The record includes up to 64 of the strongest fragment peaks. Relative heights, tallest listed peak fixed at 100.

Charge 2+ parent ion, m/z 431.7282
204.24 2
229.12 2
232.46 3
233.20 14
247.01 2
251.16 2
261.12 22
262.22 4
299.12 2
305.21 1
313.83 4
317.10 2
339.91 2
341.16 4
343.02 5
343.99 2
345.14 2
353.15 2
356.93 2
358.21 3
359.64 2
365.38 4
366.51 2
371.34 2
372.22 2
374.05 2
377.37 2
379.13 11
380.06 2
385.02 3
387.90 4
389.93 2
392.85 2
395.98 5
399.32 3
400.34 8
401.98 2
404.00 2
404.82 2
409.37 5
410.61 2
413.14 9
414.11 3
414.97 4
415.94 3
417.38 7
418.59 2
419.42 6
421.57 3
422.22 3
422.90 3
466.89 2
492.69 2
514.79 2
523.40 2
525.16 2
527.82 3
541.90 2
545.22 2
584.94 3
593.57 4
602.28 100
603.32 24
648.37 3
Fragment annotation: 602.28 (y5), 233.20 (a2), 261.12 (b2 or y2), 603.32 (y5 13C)
Assignment: YPPFPNK
Posterior probability: 0.30
Observed mass: 861.442 Da

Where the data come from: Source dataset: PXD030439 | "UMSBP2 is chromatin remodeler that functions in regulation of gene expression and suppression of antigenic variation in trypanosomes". Sample from Trypanosoma brucei. Recorded for this sample: material: cell lysate; treatment: affinity pull-down with TbUMSBP2 bait; extract: high-salt eluate, SDS-PAGE gel band, tryptic digest. Peptides were generated by digestion with trypsin. Setup: LTQ Orbitrap, CID. Expect fragment mass errors of up to 0.5 m/z.